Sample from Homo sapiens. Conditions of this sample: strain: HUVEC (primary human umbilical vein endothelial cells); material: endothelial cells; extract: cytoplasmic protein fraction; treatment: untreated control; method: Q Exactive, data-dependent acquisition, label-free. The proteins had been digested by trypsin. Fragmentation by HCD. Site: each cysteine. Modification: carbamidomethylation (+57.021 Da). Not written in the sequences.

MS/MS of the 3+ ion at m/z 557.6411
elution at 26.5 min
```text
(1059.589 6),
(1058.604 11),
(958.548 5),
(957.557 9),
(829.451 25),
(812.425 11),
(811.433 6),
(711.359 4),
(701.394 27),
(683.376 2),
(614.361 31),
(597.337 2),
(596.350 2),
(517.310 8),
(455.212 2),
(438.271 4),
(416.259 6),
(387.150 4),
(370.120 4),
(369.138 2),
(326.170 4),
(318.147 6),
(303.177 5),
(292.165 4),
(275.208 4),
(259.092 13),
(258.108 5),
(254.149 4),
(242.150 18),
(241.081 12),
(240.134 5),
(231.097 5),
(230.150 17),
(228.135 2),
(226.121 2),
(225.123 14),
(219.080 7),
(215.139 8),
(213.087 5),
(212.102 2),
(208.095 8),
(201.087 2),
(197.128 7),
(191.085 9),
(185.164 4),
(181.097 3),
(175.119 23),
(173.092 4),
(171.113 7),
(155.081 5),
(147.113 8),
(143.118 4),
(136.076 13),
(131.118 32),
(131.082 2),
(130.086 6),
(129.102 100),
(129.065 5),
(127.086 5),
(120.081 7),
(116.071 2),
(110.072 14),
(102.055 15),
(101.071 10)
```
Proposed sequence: LQEEITKQSPTLQR (prob. 99%)
Modified residues: none
Molecular formula: C71H123N21O25
Calculated mass: 1669.8999 Da
Species: Homo sapiens
Observed mass: 1669.901 Da
Residues whose order the peaks leave open: L1-Q2, E3-I5, T6-K7
Fragment matches: 101.071 imm. Q, 102.055 imm. E, 175.119 y1, 225.123 b2-NH3, 242.150 b2, 303.177 y2, 369.138 internal-QEE-H2O, 387.150 internal-QEE, 416.259 y3, 517.310 y4, 596.350 y5-H2O, 597.337 y5-NH3, 614.361 y5, 683.376 y6-H2O, 701.394 y6, 812.425 y7-NH3, 829.451 y7, 1058.604 y9